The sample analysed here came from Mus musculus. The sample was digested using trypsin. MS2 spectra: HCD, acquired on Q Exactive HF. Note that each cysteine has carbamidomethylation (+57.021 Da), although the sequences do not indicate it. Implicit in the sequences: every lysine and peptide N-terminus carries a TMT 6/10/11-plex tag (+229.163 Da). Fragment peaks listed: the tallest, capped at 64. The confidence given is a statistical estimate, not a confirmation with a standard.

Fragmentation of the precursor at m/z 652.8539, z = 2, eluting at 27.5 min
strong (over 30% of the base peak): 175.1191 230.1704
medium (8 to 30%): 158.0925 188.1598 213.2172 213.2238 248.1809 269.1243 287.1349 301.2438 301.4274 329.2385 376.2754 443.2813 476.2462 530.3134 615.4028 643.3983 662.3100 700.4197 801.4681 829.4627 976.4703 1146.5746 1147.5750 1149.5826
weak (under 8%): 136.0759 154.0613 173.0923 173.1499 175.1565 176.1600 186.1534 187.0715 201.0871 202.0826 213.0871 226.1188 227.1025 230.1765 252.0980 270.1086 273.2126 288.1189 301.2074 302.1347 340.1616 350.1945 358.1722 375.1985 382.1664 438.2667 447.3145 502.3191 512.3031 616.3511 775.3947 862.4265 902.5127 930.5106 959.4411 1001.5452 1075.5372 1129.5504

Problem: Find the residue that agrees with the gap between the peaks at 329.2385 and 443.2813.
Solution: Spacing 114.0428 -> asparagine (N), residue mass 114.0429.

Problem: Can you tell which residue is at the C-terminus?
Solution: Arginine, R.

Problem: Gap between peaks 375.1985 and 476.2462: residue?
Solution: The gap amounts to 101.0477; the matching residue is threonine (T) at residue mass 101.0477.

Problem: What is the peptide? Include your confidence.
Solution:
* VNSLGETAQ(+0.98)R: secure, 99%

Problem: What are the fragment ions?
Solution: y1 175.1191; y3 375.1985; y4 476.2462; y6 662.3100; y7 775.3947; y8 862.4265; y9 976.4703; b1 329.2385; b2 443.2813; b3 530.3134; b4 643.3983; b5 700.4197; b6 829.4627; b7 930.5106; b8 1001.5452; y1-NH3 158.0925; y2-NH3 287.1349; y3-NH3 358.1722; y9-NH3 959.4411; b3-H2O 512.3031; a1 301.2438; a3 502.3191; a4 615.4028; a6 801.4681; a7 902.5127; int. TA 173.0923; int. GE 187.0715; int. AQ(+0.98) 201.0871; int. NS 202.0826; int. GET-H2O 270.1086; int. GET 288.1189; int. ETA 302.1347; whole tag 230.1704

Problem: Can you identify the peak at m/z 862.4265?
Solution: You are looking at y8 at m/z 862.4265, which corresponds to the last 8 residues (SLGETAQR), charge 1+.

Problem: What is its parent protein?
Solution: Spectrin alpha chain, non-erythrocytic 1 (Sptan1, P16546), residues 1289 to 1298.

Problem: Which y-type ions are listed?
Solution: y1, y3, y4, y6, y7, y8 and y9.